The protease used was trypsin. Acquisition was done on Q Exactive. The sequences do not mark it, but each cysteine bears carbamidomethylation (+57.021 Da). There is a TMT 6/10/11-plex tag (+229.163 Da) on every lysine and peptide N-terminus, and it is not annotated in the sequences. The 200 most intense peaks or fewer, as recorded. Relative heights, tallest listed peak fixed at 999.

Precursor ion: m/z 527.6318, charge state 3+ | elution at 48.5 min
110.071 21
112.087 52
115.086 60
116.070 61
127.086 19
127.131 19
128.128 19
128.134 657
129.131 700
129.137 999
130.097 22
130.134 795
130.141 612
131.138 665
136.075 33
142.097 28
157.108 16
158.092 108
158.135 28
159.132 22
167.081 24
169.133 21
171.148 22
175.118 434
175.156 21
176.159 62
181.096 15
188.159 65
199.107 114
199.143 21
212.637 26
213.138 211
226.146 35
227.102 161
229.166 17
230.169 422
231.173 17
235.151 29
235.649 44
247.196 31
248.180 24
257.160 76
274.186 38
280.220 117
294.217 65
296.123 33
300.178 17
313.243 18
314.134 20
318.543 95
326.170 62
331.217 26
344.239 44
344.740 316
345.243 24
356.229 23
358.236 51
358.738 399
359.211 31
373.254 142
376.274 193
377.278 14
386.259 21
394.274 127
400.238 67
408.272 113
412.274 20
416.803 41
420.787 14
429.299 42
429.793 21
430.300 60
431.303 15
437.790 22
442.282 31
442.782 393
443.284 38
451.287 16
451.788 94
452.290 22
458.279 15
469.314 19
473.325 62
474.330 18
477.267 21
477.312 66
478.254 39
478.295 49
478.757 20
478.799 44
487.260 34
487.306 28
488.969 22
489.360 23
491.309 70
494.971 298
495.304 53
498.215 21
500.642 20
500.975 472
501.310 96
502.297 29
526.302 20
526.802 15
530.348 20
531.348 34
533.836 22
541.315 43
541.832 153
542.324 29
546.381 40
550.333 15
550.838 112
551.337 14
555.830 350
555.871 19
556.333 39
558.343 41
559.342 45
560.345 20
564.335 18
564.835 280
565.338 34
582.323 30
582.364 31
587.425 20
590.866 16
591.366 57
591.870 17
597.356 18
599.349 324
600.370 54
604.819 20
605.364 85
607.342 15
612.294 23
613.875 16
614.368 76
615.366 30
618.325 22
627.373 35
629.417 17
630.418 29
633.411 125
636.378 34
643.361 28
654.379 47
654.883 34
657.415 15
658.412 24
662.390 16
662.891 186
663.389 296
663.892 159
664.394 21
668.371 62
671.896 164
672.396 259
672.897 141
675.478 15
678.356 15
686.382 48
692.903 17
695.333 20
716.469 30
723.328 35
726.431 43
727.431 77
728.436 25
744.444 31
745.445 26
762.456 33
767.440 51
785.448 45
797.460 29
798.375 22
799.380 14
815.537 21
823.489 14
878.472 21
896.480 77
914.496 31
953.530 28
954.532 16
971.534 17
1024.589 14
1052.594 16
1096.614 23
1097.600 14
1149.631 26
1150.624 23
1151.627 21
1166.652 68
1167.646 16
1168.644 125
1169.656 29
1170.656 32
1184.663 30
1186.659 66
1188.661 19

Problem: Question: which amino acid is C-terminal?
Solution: Arginine, symbol R.

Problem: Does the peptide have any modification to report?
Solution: Yes, modified as follows: phosphorylation on S4.

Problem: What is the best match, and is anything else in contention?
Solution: KEVS[Phospho]PEVVR
Match confidence: confident

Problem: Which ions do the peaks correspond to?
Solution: y1 175.118, y2 274.186, y3 373.254, y4 502.297, y5 599.349, y5++ 300.178, b1 587.425, b1++ 294.217, b2 716.469, b2++ 358.738, b3 815.537, b3++ 408.272, b6++ 604.819, y1-H2O 157.108, y1-NH3 158.092, y2-NH3 257.160, y3-NH3 356.229, y5-NH3 582.323, y6-H3PO4 668.371, y7-H3PO4 767.440, y8-H3PO4 896.480, b4-H3PO4++ 442.782, b5-H3PO4++ 491.309, b6-H3PO4++ 555.830, b7-H3PO4++ 605.364, parent-H3PO4+++ 494.971, int PEV 326.170, imm. R-NH3 112.087, whole tag 230.169, tag reporter 127.131, tag reporter 128.128, tag reporter 128.134, tag reporter 129.131, tag reporter 129.137, tag reporter 130.134, tag reporter 130.141, tag reporter 131.138, whole tag isotope 231.173, b4-H3PO4++ isotope 443.284, parent-H3PO4+++ isotope 495.304, b6-H3PO4++ isotope 556.333

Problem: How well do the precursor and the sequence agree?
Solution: Error -0.3 ppm vs. calculated m/z 527.6320.

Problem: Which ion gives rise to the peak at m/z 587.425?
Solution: Assignment for m/z 587.425: b1, i.e. the first residue (K), charge 1+.

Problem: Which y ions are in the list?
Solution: y1, y2, y3, y4 and y5.

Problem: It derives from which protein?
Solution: Zinc finger CCCH domain-containing protein 13 (ZC3H13, Q5T200), residues 195 to 203.